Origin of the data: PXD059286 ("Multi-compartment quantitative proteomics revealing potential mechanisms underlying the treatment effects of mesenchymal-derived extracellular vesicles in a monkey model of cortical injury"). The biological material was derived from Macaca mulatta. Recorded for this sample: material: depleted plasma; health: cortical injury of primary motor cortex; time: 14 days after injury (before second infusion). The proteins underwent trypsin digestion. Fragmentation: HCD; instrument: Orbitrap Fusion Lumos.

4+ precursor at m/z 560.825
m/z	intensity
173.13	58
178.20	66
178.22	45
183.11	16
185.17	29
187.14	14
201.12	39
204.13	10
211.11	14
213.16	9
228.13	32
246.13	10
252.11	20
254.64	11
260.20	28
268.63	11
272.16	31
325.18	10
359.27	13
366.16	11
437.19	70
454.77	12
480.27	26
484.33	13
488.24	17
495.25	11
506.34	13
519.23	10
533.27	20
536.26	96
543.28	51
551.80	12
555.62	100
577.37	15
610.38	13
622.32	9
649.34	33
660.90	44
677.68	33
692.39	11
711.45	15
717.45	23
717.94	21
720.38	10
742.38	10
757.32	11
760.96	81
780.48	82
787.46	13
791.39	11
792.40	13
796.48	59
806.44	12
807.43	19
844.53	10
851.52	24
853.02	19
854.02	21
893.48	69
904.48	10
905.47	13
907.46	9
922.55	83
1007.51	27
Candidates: {"NHNAVLASLTTQKKVEFVLK": "99%"}
Formula: C101H170N28O29 | Backbone bonds with an ion: 12 of 19 | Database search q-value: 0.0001 | Observed mass: 2239.271 Da | Residues whose order the peaks leave open: N1-H2, T11-E16, L19-K20
Peak annotations:
173.13	58	?
178.20	66	?
178.22	45	?
183.11	16	?
185.17	29	?
187.14	14	?
201.12	39	?
204.13	10	?
211.11	14	?
213.16	9	?
228.13	32	?
246.13	10	?
252.11	20	b2
254.64	11	?
260.20	28	y2
268.63	11	b5++
272.16	31	internal LAS
325.18	10	b6++
359.27	13	y3
366.16	11	b3
437.19	70	b4
454.77	12	?
480.27	26	?
484.33	13	internal QKKV
488.24	17	?
495.25	11	?
506.34	13	y4
519.23	10	b5-NH3
533.27	20	?
536.26	96	b5
543.28	51	?
551.80	12	?
555.62	100	?
577.37	15	?
610.38	13	y10++
622.32	9	?
649.34	33	b6
660.90	44	y11++
677.68	33	?
692.39	11	?
711.45	15	?
717.45	23	y12++
717.94	21	?
720.38	10	b7
742.38	10	?
757.32	11	?
760.96	81	y13++
780.48	82	?
787.46	13	y14-H2O++
791.39	11	?
792.40	13	?
796.48	59	y14++
806.44	12	?
807.43	19	?
844.53	10	y7-H2O
851.52	24	?
853.02	19	y15++
854.02	21	?
893.48	69	?
904.48	10	?
905.47	13	?
907.46	9	?
922.55	83	?
1007.51	27	?